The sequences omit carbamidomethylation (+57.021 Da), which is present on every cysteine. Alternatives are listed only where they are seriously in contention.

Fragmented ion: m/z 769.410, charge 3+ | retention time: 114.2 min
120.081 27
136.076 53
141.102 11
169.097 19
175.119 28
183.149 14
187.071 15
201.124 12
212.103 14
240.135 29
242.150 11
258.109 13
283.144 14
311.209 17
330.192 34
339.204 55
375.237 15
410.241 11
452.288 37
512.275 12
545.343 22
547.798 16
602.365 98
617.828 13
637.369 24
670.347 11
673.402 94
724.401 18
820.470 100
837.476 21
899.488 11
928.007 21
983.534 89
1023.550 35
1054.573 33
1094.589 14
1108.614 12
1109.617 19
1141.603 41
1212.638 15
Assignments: 175.119: y1, 375.237: y3, 545.343: y5, 602.365: y6, 673.402: y7, 820.470: y8, 983.534: y9, 1054.573: y10, 1141.603: y11, 1212.638: y12, 169.097: b2, 240.135: b3, 339.204: b4, 452.288: b5, 637.369: b7, 724.401: b8, 1023.550: b11, 1094.589: b12, 141.102: a2, 311.209: a4, 187.071: int GE, 201.124: int SL, 242.150: int AAV, 258.109: int GEA, 120.081: imm. F, 136.076: imm. Y
Peptide call: PAAVIGQSLGEAASAYFAGGLSLR
Confidence in the match: almost certain, 99%
Mods: none; Elemental formula: C103H164N28O32; Cleavages seen: 17 of 23; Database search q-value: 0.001; Protein match: Polyketide synthase Pks13 (pks13, I6X8D2); Neutral mass: 2305.208 Da

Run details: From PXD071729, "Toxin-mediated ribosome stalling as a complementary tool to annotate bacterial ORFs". The sample derives from Mycobacterium tuberculosis H37Rv. Digested with trypsin. Data acquired on Orbitrap Eclipse.